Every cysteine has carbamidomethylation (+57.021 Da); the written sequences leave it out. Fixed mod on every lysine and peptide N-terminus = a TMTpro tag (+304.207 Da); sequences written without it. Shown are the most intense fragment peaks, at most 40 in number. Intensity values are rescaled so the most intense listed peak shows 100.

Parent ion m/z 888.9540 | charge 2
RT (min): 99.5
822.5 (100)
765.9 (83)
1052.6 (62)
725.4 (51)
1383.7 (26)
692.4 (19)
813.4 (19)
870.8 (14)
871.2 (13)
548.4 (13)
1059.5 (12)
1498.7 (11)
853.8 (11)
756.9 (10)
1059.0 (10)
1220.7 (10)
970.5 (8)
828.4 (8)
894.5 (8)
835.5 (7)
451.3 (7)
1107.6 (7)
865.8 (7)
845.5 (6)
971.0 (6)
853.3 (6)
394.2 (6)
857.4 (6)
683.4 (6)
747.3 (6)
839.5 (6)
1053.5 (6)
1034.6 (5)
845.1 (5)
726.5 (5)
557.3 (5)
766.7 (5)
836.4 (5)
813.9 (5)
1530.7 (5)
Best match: LAEEFGTPAYFID
Match probability: 0.99
PTMs: only the fixed ones; Molecular formula: C78[13C]7H122N14[15N]2O25; Precursor mass error: -0.5 ppm; Matched intensity: 32%; Bond coverage: 6 of 12; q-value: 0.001; From protein: Diaminopimelate decarboxylase (lysA, A0A291QFJ8); Protein's organism: Streptomyces formicae; Measured neutral mass: 1775.893 Da; Stretches of unproven order: L1-E4, G6-T7, P8-A9, I12-D13
Marked peaks:
1052.6  b7
725.4  y6
1383.7  b10
1220.7  b9
894.5  b5
394.2  y3
747.3  b4
1053.5  b7 isotope
1034.6  b7-H2O
726.5  y6 isotope
557.3  y4
1530.7  b11

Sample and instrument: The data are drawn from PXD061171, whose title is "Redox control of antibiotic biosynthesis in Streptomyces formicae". The sample under study is from Streptomyces formicae. Conditions of this sample: material: whole-cell biomass; medium: SFM agar; time: 5 days growth. Digestion enzyme: trypsin. Mass spectrometer: Orbitrap Eclipse. Fragmentation method: CID. Fragments were measured at unit resolution, so match them within 0.5 m/z.